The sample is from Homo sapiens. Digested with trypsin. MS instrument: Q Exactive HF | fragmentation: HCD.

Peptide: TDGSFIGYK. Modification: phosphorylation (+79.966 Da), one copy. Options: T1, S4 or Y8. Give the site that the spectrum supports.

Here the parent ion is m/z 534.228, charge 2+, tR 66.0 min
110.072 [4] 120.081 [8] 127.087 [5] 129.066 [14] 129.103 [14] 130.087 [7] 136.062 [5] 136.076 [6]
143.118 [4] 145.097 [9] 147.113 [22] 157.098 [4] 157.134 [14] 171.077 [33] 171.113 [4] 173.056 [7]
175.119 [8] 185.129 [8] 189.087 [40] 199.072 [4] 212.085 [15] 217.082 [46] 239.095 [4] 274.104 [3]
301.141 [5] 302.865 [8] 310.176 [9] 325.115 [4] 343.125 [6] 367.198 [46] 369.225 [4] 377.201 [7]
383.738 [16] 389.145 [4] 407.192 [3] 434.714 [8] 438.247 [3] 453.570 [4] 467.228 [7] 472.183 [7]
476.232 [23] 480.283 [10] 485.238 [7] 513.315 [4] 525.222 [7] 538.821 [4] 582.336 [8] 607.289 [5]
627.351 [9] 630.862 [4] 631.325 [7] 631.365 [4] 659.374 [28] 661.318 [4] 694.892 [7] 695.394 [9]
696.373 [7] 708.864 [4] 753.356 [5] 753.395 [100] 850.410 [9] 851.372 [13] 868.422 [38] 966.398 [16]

When tested against b2 at 217.082, y7 at 851.372 and y8 at 966.398, the placement at S4 holds and the placement at T1 does not. Putting the modification on S4 matches y2 at 310.176, y3 at 367.198 and y4 at 480.283; putting it on Y8 does not. Localized to S4: TDGS[Phospho]FIGYK.

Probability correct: 99%
Annotated peaks:
- immonium F, 120.081
- y1-H2O, 129.103
- y1-NH3, 130.087
- immonium Y, 136.076
- internal IG-CO, 143.118
- y1, 147.113
- internal IG, 171.113
- internal DG, 173.056
- a2, 189.087
- b2-H2O, 199.072
- b2, 217.082
- b3, 274.104
- y2, 310.176
- b4-H3PO4, 343.125
- y3, 367.198
- y7-H3PO4++, 377.201
- y8-H3PO4++, 434.714
- y4, 480.283
- precursor-H3PO4++, 485.238
- precursor-H2O++, 525.222
- y5, 627.351
- y6-H3PO4, 696.373
- y7-H3PO4, 753.395
- y7, 851.372
- y8-H3PO4, 868.422
- y8, 966.398